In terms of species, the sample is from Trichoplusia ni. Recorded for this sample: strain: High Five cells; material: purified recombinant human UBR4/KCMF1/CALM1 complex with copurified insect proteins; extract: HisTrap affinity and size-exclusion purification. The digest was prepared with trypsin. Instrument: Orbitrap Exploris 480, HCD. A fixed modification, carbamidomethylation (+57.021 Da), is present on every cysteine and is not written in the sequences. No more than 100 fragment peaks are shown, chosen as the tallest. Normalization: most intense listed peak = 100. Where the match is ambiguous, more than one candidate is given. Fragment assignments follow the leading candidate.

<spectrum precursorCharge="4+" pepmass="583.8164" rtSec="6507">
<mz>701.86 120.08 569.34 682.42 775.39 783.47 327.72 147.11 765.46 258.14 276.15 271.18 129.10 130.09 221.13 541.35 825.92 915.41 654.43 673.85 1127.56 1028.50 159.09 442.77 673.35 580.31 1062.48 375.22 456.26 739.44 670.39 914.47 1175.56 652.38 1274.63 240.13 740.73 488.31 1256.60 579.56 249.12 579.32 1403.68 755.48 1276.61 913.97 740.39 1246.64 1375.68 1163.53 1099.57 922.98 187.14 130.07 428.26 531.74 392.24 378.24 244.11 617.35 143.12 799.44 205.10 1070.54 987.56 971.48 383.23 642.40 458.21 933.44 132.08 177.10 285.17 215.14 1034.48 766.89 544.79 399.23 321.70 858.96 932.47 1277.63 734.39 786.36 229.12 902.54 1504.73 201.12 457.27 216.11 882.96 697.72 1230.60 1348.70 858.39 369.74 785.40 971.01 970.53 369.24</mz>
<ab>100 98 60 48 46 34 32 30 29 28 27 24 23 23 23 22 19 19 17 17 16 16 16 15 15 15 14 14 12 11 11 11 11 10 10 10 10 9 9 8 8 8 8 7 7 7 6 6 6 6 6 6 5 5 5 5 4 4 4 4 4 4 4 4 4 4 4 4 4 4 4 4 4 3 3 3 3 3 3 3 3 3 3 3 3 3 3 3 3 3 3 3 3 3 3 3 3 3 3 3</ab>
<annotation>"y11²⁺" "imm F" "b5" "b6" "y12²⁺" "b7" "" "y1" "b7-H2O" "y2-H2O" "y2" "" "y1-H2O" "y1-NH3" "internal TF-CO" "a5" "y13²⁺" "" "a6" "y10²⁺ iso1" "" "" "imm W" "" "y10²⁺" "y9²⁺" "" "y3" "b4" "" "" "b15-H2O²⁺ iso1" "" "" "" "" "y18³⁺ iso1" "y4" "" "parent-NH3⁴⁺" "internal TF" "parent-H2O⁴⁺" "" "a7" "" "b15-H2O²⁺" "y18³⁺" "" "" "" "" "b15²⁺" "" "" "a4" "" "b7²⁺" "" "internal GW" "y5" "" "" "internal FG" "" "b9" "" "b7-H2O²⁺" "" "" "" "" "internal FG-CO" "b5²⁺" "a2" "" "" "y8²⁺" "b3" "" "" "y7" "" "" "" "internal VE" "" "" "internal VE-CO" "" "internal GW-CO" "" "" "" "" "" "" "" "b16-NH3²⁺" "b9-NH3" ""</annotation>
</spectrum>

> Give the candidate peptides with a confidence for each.
IERGLLTFGWARWEEIVEK
Match confidence: 99%
Also possible: none close

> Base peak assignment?
m/z 701.86, ion y11²⁺, the last 11 residues (GWARWEEIVEK), charge 2+.

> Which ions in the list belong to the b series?
b3, b4, b5, b6, b7, b9 and b15.